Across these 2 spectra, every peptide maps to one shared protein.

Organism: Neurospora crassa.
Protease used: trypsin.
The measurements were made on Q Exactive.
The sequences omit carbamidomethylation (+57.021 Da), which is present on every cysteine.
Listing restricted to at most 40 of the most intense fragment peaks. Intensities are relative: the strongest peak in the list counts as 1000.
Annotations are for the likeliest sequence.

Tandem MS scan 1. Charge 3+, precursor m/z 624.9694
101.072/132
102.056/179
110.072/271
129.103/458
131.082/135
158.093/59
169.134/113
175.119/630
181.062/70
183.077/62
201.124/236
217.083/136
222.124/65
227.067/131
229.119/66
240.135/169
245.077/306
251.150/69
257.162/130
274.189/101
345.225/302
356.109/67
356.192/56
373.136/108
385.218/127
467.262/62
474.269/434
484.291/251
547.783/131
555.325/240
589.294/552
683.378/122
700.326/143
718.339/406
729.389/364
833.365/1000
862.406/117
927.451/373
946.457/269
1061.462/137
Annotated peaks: 175.119 y1 | 274.189 y2 | 345.225 y3 | 474.269 y4 | 589.294 y5 | 718.339 y6 | 833.365 y7 | 946.457 y8 | 1061.462 y9 | 257.162 b2 | 385.218 b3 | 484.291 b4 | 555.325 b5 | 683.378 b6 | 927.451 b8 | 700.326 b12++ | 158.093 y1-NH3 | 240.135 b2-NH3 | 467.262 b4-NH3 | 201.124 int(DI-CO) | 217.083 int(ED-CO) | 227.067 int(ED-H2O) | 229.119 int(DI) | 245.077 int(ED) | 356.192 int(QQV) | 373.136 int(QED) | 101.072 immonium Q | 102.056 immonium E
Interpretation: KQQVAQEDIDEDEAVR
Estimated probability: 0.99
Other possibilities: none close

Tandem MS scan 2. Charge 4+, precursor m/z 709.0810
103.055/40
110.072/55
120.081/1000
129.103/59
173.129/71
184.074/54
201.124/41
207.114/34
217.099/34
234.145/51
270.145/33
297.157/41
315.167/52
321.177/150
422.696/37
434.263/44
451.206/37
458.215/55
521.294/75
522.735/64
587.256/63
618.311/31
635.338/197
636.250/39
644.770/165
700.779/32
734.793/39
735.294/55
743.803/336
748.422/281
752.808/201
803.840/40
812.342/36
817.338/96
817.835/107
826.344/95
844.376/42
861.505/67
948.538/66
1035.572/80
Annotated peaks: 234.145 y2 | 321.177 y3 | 434.263 y4 | 521.294 y5 | 635.338 y6 | 748.422 y7 | 861.505 y8 | 948.538 y9 | 1035.572 y10 | 451.206 b5 | 844.376 b9 | 422.696 b9++ | 458.215 b10++ | 522.735 b11++ | 587.256 b12++ | 644.770 b13++ | 752.808 b15++ | 826.344 b16++ | 129.103 y1-H2O | 618.311 y6-NH3 | 217.099 b5-H2O++ | 700.779 b14-NH3++ | 743.803 b15-H2O++ | 817.338 b16-H2O++ | 817.835 b16-NH3++ | 173.129 int(SI-CO) | 201.124 int(SI) | 297.157 int(LNS-H2O) | 315.167 int(LNS) | 110.072 immonium H | 120.081 immonium F
Interpretation: GAANHAANHAEEDESFFSSILNSLSSK
Estimated probability: 0.99
Other possibilities: none close

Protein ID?
DUF7721 domain-containing protein (NCU00903, Q7SCV3).

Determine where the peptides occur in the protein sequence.
GAANHAANHAEEDESFFSSILNSLSSK (175-201), KQQVAQEDIDEDEAVR (202-217).

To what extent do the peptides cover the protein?
Sequence coverage: 43/350 residues, 12%.